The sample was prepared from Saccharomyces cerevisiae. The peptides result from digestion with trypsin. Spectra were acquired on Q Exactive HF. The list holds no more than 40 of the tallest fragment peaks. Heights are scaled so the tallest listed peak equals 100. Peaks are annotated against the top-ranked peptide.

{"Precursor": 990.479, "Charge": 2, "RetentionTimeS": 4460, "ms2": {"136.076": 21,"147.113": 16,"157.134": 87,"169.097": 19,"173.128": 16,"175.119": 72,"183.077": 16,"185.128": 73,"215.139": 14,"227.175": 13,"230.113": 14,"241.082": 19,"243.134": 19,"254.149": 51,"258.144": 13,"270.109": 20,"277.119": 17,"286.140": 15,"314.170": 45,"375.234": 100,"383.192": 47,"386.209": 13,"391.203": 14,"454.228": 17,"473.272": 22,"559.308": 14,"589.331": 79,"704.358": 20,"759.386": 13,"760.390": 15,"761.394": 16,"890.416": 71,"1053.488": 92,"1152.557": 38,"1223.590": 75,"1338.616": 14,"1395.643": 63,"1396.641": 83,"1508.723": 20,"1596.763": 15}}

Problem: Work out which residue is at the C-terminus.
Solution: Arginine [R].

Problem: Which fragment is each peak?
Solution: 175.119 [y1 +R], 375.234 [y3 +TV], 589.331 [y5 +VD], 704.358 [y6 +D], 890.416 [y8 +GE], 1053.488 [y9 +Y], 1152.557 [y10 +V], 1223.590 [y11 +A], 1338.616 [y12 +D], 1395.643 [y13 +G], 1508.723 [y14 +I], 185.128 [b2 +AL], 314.170 [b3 +E], 454.228 [b5-H2O], 157.134 [a2], 215.139 [int LE-CO], 243.134 [int LE], 258.144 [int SIG], 286.140 [int IGD], 136.076 [Imm-Y], 1396.641 [y13 13C]

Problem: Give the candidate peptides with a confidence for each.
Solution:
1. ALEASIGDAVYGEDVDTVR (confident)

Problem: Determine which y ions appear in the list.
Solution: y1, y3, y5, y6, y8, y9, y10, y11, y12, y13 and y14.